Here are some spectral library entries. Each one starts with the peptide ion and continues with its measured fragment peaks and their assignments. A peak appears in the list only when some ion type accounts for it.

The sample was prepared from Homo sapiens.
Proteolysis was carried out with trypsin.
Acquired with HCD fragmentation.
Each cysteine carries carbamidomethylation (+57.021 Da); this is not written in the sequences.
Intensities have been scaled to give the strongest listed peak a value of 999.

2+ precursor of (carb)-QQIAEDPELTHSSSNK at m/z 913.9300
144.079;26 a1, 172.073;282 b1, 242.151;32 int QI, 283.106;217 b2-NH3, 300.133;820 b2, 313.187;48 int QIA, 385.223;50 a3, 396.193;206 b3-NH3, 413.217;419 b3, 467.231;54 b4-NH3
484.256;172 b4, 522.259;53 y5, 550.279;71 y10 2+, 659.317;190 y6, 707.831;58 y13 2+, 760.360;87 y7, 819.396;66 y15-H2O 2+, 873.448;78 y8, 1099.547;999 y10, 1214.574;270 y11
1343.613;275 y12, 1414.663;483 y13, 1527.756;62 y14
Reliability: probable, 90%

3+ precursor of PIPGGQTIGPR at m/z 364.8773
127.087;76 int PG-CO, 155.082;145 int PG, 158.093;37 y1-NH3, 175.120;232 y1, 183.150;727 a2, 211.144;235 b2, 212.104;136 int PGG, 255.146;77 y2-NH3, 272.173;141 y2, 312.167;173 y3-NH3
329.194;999 y3, 340.162;194 int PGGQ, 394.245;46 a5, 422.242;78 b5, 432.739;276 y9-H2O 2+, 441.210;50 int PGGQT, 441.743;24 y9 2+, 442.279;431 y4, 533.276;19 b6-NH3, 543.326;292 y5
550.298;73 b6, 623.356;22 a7, 633.337;65 b7-H2O, 651.347;50 b7, 653.375;21 y6-H2O, 710.396;127 y7-H2O, 728.405;17 y7, 767.418;377 y8-H2O, 785.430;82 y8
Reliability: confident, 99%